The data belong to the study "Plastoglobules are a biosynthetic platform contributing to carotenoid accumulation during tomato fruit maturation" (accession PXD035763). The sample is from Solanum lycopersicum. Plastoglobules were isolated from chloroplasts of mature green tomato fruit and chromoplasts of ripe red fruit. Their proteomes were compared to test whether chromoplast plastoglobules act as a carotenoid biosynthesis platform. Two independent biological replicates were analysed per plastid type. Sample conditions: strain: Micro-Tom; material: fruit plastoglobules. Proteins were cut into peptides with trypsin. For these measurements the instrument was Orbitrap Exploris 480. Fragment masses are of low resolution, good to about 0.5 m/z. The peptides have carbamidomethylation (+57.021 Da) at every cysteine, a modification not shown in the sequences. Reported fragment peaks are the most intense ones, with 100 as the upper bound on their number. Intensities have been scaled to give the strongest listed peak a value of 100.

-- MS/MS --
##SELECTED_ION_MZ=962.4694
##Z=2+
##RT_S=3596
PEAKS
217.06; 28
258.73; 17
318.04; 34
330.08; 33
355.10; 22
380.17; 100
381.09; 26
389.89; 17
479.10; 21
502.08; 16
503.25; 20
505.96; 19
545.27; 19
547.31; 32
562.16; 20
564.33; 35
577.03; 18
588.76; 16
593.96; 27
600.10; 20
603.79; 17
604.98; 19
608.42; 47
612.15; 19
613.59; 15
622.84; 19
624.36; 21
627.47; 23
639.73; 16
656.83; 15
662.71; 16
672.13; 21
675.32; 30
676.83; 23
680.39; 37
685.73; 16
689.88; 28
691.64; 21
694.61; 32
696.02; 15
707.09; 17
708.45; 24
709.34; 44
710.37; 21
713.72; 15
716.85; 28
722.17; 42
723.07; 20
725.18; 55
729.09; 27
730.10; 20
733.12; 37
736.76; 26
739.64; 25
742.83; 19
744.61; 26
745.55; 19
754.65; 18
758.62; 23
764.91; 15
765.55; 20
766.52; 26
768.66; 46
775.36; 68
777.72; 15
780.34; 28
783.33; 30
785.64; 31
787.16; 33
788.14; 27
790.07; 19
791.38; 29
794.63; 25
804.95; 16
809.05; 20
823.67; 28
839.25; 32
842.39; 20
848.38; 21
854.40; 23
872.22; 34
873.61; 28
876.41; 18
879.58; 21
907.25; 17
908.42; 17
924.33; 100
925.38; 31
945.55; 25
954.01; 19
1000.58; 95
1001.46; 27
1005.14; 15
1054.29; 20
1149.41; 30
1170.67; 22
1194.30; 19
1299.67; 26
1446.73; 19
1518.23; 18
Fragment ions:
mz,ion
775.36,y7
1000.58,y9 +PK
380.17,b3 +(+42.01)-AEH
479.10,b4 +V
608.42,b5 +E
722.17,b6 +N
924.33,b8 +SD
1149.41,b10 +PK
791.38,b7-H2O
907.25,b8-NH3
381.09,b3 iso1
723.07,b6 iso1
925.38,b8 iso1
1001.46,y9 iso1
Proposed sequence: (+42.01)-AEHVENSDPKGESLLEK 99%
Chemical formula: C81H130N22O32 | Bond coverage: 6 of 16 | Protein: Reticulon-like protein (LOC101262660, A0A3Q7EM48) | Position in protein: 2-18 | Order taken from the database: A1-H3, S7-D8, P9-K10, G11-K17